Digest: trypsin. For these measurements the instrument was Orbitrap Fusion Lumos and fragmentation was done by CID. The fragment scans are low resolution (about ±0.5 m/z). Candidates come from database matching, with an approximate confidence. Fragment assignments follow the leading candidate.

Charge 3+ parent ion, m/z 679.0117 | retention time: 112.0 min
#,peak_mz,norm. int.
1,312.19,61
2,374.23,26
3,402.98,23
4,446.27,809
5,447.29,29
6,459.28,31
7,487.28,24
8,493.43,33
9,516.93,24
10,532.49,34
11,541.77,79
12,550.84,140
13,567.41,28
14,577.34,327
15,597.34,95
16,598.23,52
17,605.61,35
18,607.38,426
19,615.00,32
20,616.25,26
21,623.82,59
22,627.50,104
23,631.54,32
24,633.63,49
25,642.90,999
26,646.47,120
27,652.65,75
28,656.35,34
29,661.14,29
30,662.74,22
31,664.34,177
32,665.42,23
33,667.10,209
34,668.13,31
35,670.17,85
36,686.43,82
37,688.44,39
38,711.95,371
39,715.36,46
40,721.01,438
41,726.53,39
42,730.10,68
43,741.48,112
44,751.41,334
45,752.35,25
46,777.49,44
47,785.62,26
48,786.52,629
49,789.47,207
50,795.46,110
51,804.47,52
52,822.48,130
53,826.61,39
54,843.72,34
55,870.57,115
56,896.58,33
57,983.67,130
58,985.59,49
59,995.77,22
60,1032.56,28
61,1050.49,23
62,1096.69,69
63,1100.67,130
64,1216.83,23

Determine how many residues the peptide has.
Residue count: 17.

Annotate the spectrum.
446.27 y4
577.34 y5 +M
664.34 y6 +S
751.41 y7 +S
822.48 y8 +A
1050.49 y10 +DL
623.82 y12(2+) +PV
688.44 b4
789.47 b5 +T
985.59 b7 +PV
1100.67 b8 +D
550.84 b8(2+)
607.38 b9(2+) +L
642.90 b10(2+) +A
686.43 b11(2+) +S
795.46 b13(2+) +SM
804.47 y8-H2O
1032.56 y10-H2O
721.01 b12-H2O(2+)
786.52 b13-H2O(2+)
447.29 y4+i
752.35 y7+i

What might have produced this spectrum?
(tmt)-IESETPVDLASSMPSSR, 99%